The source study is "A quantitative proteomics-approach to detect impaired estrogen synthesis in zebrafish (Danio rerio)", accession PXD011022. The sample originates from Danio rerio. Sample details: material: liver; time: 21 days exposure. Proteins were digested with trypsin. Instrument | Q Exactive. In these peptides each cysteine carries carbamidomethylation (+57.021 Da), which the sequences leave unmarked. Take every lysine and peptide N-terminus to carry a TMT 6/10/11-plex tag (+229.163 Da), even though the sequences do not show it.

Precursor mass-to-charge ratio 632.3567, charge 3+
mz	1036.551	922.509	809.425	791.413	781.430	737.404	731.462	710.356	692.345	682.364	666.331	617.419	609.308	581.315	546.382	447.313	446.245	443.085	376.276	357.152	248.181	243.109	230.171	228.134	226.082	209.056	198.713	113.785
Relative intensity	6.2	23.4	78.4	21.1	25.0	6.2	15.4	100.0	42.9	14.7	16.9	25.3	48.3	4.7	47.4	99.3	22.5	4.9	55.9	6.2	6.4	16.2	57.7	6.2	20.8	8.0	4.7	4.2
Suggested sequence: SEYTVINQNAVAK
Confidence in the match: confident, 99%
Chemical formula: C78[13C]8H141N19[15N]2O26 | Mass error: -4.4 ppm | Backbone bonds with an ion: 11 of 12 | Organism: Danio rerio
Peak annotations: int. IN at 228.134, tag ion at 230.171, int. NQ at 243.109, int. NQN at 357.152, y1 at 376.276, b2 at 446.245, y2 at 447.313, y3 at 546.382, a3 at 581.315, b3 at 609.308, y4 at 617.419, a4 at 682.364, b4-H2O at 692.345, b4 at 710.356, y5 at 731.462, y12-NH3^2+ at 781.430, b5-H2O at 791.413, b5 at 809.425, b6 at 922.509, b7 at 1036.551